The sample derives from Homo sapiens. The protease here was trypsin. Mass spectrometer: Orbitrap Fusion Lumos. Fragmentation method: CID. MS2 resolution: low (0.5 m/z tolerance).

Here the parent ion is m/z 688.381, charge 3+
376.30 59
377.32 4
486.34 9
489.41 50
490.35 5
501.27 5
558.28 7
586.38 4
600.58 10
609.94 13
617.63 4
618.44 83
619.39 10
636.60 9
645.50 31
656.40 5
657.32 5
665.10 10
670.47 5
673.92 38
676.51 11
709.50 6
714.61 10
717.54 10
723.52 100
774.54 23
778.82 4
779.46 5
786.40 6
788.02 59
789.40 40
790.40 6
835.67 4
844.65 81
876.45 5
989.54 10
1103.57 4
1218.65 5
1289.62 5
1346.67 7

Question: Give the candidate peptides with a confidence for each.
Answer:
  [+229.1629]-TSEEISLNDAGVELK[+229.1629], 99%

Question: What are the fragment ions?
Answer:
mz,ion
376.30,y1
377.32,y1+i
486.34,b7-H2O^2
489.41,y2
490.35,y2+i
609.94,b9^2
618.44,y3
619.39,y3+i
636.60,b10-H2O^2
645.50,b10^2
665.10,b11-H2O^2
673.92,b11^2
676.51,b4
714.61,b12-H2O^2
717.54,y4
723.52,b12^2
774.54,y5
788.02,b13^2
789.40,b5
790.40,b5+i
835.67,b14-H2O^2
844.65,b14^2
876.45,b6
989.54,b7
1103.57,b8
1218.65,b9
1289.62,b10
1346.67,b11

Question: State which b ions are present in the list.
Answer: b4, b5, b6, b7, b8, b9, b10, b11, b12, b13 and b14.

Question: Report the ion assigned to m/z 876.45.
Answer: m/z 876.45 is identified as b6, representing the first 6 residues (TSEEIS), charge 1+.

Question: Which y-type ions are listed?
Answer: y1, y2, y3, y4 and y5.

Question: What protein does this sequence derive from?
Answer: Golgin subfamily B member 1 (GOLGB1, Q14789), residues 648 to 662.